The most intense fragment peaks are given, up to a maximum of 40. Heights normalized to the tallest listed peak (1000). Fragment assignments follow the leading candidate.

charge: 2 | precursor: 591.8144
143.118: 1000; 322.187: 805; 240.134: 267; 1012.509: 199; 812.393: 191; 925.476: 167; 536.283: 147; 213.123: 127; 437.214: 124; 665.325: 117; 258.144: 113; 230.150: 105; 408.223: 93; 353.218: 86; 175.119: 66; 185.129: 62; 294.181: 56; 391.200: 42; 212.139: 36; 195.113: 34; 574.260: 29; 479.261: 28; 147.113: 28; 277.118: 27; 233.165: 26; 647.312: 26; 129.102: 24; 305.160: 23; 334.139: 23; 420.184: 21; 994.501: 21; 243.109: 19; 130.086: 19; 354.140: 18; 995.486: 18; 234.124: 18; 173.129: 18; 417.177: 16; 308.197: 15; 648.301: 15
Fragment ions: 147.113 = y1 +K; 294.181 = y2 +F; 408.223 = y3 +N; 479.261 = y4 +A; 536.283 = y5 +G; 665.325 = y6 +E; 812.393 = y7 +F; 925.476 = y8 +L; 1012.509 = y9 +S; 258.144 = b2 +[+57.0215]-IS; 129.102 = y1-18; 130.086 = y1-17; 391.200 = y3-17; 647.312 = y6-18; 648.301 = y6-17; 994.501 = y9-18; 995.486 = y9-17; 240.134 = b2-18; 353.218 = b3-18; 143.118 = a1; 230.150 = a2; 243.109 = int. GAN; 277.118 = int. FE; 334.139 = int. FEG
Possible sequences:
1. [+57.0215]-ISLFEGANFK: 80%
2. something unlisted: 20%

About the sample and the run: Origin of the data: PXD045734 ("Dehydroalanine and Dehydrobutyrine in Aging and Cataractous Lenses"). Source species: Homo sapiens. Sample details: material: lens fiber cells; extract: urea-insoluble fraction; lens region: inner nucleus. Proteolysis was carried out with trypsin. The measurements used Q Exactive as the mass spectrometer and HCD for fragmentation.